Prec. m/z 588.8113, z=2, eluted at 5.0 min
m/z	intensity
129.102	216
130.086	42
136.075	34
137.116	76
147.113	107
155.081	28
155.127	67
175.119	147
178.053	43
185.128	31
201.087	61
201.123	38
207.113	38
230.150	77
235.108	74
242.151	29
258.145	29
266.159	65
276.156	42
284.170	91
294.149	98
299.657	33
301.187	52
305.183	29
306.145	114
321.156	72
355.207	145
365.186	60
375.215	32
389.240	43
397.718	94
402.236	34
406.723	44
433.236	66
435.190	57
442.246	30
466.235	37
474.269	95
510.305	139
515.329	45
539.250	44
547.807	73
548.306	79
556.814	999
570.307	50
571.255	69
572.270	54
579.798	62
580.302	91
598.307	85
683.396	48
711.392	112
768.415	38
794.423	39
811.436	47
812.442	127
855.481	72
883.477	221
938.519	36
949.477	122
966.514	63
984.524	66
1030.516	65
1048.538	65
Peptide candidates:
1. (cam)-RQQQLTAM(ox)K (prob. 35%)
2. another sequence or form (prob. 65%)
Identified fragments:
129.102	216	y1-H2O
130.086	42	y1-NH3
136.075	34	n/a
137.116	76	n/a
147.113	107	y1
155.081	28	n/a
155.127	67	n/a
175.119	147	n/a
178.053	43	n/a
185.128	31	n/a
201.087	61	n/a
201.123	38	n/a
207.113	38	n/a
230.150	77	y2-CH4SO
235.108	74	n/a
242.151	29	n/a
258.145	29	n/a
266.159	65	n/a
276.156	42	n/a
284.170	91	n/a
294.149	98	y2
299.657	33	b4^2
301.187	52	y3-CH4SO
305.183	29	n/a
306.145	114	n/a
321.156	72	n/a
355.207	145	n/a
365.186	60	y3
375.215	32	n/a
389.240	43	n/a
397.718	94	b6-H2O^2
402.236	34	y4-CH4SO
406.723	44	b6^2
433.236	66	b7-H2O^2
435.190	57	n/a
442.246	30	b7^2
466.235	37	y4
474.269	95	n/a
510.305	139	n/a
515.329	45	n/a
539.250	44	n/a
547.807	73	n/a
548.306	79	n/a
556.814	999	prec-CH4SO^2
570.307	50	n/a
571.255	69	n/a
572.270	54	n/a
579.798	62	n/a
580.302	91	prec-NH3^2
598.307	85	b4
683.396	48	a5
711.392	112	b5
768.415	38	n/a
794.423	39	b6-H2O
811.436	47	n/a
812.442	127	b6
855.481	72	a7
883.477	221	b7
938.519	36	n/a
949.477	122	n/a
966.514	63	b8-CH4SO
984.524	66	n/a
1030.516	65	b8
1048.538	65	n/a

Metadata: The material is from Homo sapiens. Recorded for this sample: strain: PC-3; material: cells; extract: streptavidin pull-down of APEX-biotinylated proteins; silac mix: light empty-vector APEX control and heavy APEX-G3BP1. Digestion of the proteins employed trypsin. Instrument: Orbitrap Fusion Lumos (fragmentation by HCD).